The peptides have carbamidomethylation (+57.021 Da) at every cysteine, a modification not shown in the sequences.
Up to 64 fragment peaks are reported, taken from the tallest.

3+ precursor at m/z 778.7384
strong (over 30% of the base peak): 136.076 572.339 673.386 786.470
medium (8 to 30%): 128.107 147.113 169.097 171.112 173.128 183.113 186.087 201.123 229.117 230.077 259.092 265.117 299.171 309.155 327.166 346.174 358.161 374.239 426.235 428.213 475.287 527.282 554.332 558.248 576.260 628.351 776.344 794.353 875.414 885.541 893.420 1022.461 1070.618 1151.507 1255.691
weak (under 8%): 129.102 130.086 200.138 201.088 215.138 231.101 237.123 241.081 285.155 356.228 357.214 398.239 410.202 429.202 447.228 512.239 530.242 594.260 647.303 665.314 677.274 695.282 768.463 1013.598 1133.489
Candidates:
  VTYTEAEVEELGQVLTPTQVK [confident]
Modified residues: none
Monoisotopic mass: 2333.2002 Da
Precursor mass error: -2.9 ppm
Share of listed intensity explained: 84%
Source protein: Phosphatidylethanolamine-binding protein 2 (Pbp2, Q8VIN1)
Peaks accounted for: y1 = 147.113; y3 = 374.239; y4 = 475.287; y5 = 572.339; y6 = 673.386; y7 = 786.470; y8 = 885.541; y9 = 1013.598; y10 = 1070.618; b2 = 201.123; b6 = 665.314; b7 = 794.353; b8 = 893.420; b9 = 1022.461; b10 = 1151.507; y1-18 = 129.102; y1-17 = 130.086; y3-18 = 356.228; y3-17 = 357.214; y5-18 = 554.332; y7-18 = 768.463; b2-18 = 183.113; b3-18 = 346.174; b5-18 = 576.260; b6-18 = 647.303; b7-18 = 776.344; b8-18 = 875.414; b10-18 = 1133.489; a2 = 173.128; int LG = 171.112; int GQ = 186.087; int EA = 201.088; int LT = 215.138; int EV = 229.117; int TY-28 = 237.123; int EE-18 = 241.081; int EE = 259.092; int TY = 265.117; int GQV = 285.155; int LGQ = 299.171; int PTQ-18 = 309.155; int PTQ = 327.166; int EVE = 358.161; int LGQV = 398.239; int PTQV = 426.235; int ELGQ = 428.213; Y immonium = 136.076

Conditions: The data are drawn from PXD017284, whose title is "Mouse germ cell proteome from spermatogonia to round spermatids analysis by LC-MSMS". Derived from Mus musculus. Sample details: material: male germ cells; time: round spermatids; fraction: fraction 1. Proteolysis was carried out with trypsin. Which instrument and fragmentation? Q Exactive HF and HCD.